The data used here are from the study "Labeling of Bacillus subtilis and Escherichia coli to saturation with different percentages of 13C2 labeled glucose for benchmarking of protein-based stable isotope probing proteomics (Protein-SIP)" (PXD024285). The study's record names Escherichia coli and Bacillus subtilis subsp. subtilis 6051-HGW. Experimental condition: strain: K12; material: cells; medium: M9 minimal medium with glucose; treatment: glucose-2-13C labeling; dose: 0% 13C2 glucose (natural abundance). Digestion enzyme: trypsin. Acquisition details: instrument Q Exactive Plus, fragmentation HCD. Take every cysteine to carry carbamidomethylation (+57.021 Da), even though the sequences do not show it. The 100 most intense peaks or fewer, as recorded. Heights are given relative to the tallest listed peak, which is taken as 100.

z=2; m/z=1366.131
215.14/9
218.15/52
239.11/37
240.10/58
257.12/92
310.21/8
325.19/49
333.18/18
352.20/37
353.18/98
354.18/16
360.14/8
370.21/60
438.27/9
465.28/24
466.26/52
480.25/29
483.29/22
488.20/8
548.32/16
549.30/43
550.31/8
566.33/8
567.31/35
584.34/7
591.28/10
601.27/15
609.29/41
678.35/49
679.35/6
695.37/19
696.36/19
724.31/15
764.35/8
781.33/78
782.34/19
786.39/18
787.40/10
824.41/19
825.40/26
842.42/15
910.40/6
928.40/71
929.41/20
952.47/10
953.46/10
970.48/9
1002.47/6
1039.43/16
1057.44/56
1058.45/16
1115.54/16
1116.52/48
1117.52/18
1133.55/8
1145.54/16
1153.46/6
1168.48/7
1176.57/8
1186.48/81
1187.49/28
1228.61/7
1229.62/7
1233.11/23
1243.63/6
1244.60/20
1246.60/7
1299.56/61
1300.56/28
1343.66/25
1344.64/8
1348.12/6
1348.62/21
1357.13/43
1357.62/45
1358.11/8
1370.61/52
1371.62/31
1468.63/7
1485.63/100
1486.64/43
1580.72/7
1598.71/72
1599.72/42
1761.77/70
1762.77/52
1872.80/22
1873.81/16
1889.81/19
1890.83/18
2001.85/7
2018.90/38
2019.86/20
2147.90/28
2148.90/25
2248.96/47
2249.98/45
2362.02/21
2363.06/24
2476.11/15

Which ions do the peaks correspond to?
215.14 internal-LT, 218.15 y2, 239.11 b2-18, 240.10 b2-17, 257.12 b2, 333.18 y3, 352.20 b3-18, 353.18 b3-17, 354.18 b3-17 iso1, 360.14 internal-TEE, 370.21 b3, 465.28 b4-18, 466.26 b4-17, 480.25 y4, 483.29 b4, 488.20 internal-TEEQ, 566.33 b5-18, 567.31 b5-17, 584.34 b5, 591.28 y5-18, 609.29 y5, 695.37 b6-18, 696.36 b6-17, 724.31 y6, 781.33 y7, 782.34 y7 iso1, 824.41 b7-18, 825.40 b7-17, 842.42 b7, 910.40 y8-18, 928.40 y8, 929.41 y8 iso1, 952.47 b8-18, 953.46 b8-17, 970.48 b8, 1039.43 y9-18, 1057.44 y9, 1058.45 y9 iso1, 1115.54 b9-18, 1116.52 b9-17, 1117.52 b9-17 iso1, 1133.55 b9, 1168.48 y10-18, 1186.48 y10, 1187.49 y10 iso1, 1228.61 b10-18, 1229.62 b10-18 iso1, 1299.56 y11, 1300.56 y11 iso1, 1343.66 b11-18, 1344.64 b11-17, 1357.13 precursor-18^2+, 1357.62 precursor-18^2+ iso1, 1358.11 precursor-18^2+ iso2, 1370.61 y12, 1371.62 y12 iso1, 1468.63 y13-17, 1485.63 y13, 1486.64 y13 iso1, 1580.72 y14-18, 1598.71 y14, 1599.72 y14 iso1, 1761.77 y15, 1762.77 y15 iso1, 1872.80 y16-17, 1873.81 y16-17 iso1, 1889.81 y16, 1890.83 y16 iso1, 2001.85 y17-17, 2018.90 y17, 2147.90 y18, 2148.90 y18 iso1, 2248.96 y19, 2249.98 y19 iso1, 2362.02 y20

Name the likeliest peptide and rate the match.
QQILTEEQYLDALEEFGDEFDAK - almost certain, 99%

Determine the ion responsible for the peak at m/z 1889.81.
The peak at m/z 1889.81 belongs to y16, i.e. the last 16 residues (QYLDALEEFGDEFDAK), charge 1+.